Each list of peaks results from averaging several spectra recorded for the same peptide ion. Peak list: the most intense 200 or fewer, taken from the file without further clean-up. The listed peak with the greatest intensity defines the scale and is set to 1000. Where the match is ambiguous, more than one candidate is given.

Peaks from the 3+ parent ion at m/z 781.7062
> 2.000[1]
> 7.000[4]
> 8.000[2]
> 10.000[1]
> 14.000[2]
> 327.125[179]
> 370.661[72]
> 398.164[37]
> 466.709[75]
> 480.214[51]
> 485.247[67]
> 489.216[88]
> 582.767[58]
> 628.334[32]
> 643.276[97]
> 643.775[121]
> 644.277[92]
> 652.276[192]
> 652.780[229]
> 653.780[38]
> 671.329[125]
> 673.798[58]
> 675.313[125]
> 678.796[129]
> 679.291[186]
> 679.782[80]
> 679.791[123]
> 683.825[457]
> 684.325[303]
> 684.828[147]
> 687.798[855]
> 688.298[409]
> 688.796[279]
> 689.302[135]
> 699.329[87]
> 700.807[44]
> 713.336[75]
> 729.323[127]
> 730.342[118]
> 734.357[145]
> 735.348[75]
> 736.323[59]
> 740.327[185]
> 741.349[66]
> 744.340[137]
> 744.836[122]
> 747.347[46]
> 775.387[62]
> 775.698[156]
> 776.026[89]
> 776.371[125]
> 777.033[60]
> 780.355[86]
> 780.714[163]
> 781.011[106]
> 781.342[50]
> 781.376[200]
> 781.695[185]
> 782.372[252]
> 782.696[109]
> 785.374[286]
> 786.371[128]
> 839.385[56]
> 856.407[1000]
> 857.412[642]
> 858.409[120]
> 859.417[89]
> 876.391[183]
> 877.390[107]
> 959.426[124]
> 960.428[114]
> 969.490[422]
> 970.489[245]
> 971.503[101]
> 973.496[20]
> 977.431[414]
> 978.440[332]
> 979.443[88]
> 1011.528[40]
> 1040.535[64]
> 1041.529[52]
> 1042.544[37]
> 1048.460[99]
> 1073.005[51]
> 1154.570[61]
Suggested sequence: AQTSHGFFTPDNAIANEFFTK
Confidence: very strong
Modifications: none
Theoretical neutral mass: 2342.0968 Da
Backbone bonds with an ion: 10 of 20
Peak labels:
m/z 856.407: y7
m/z 687.798: b13++
m/z 857.412: y7 isotope
m/z 683.825: y12++
m/z 969.490: y8
m/z 977.431: b9
m/z 688.298: b13++ isotope
m/z 978.440: b9 isotope
m/z 684.325: y12++ isotope
m/z 785.374: y6
m/z 688.796: b13++ 2nd isotope
m/z 970.489: y8 isotope
m/z 652.780: b12++ isotope
m/z 652.276: b12++
m/z 679.291: b13-NH3++
m/z 781.695: precursor+++
m/z 876.391: b8
m/z 327.125: int(PDN)
m/z 775.698: precursor-H2O+++
m/z 684.828: y12++ 2nd isotope
m/z 734.357: y13++
m/z 744.340: b14++
m/z 689.302: b13++ 3rd isotope
m/z 678.796: b13-H2O++
m/z 786.371: y6 isotope
m/z 729.323: b7
m/z 675.313: y12-NH3++
m/z 776.371: precursor-H2O+++ 2nd isotope
m/z 671.329: y5
m/z 959.426: b9-H2O
m/z 679.791: b13-NH3++ isotope
m/z 744.836: b14++ isotope
m/z 643.775: b12-NH3++
m/z 858.409: y7 2nd isotope
m/z 960.428: b9-H2O isotope
m/z 877.390: b8 isotope
m/z 971.503: y8 2nd isotope
m/z 1048.460: b19++
m/z 643.276: b12-H2O++
m/z 644.277: b12-NH3++ isotope
m/z 859.417: y7 3rd isotope
m/z 776.026: precursor-H2O+++ isotope
m/z 489.216: b9++
m/z 979.443: b9 2nd isotope
m/z 679.782: b13-NH3++ isotope
m/z 485.247: y8++
m/z 1040.535: y9
m/z 1154.570: y10
m/z 839.385: y7-NH3
m/z 1041.529: y9 isotope
m/z 480.214: b9-H2O++
m/z 1042.544: y9 2nd isotope
m/z 398.164: int(PDNA)

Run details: The sample derives from Zea mays. Fragmentation mode: CID.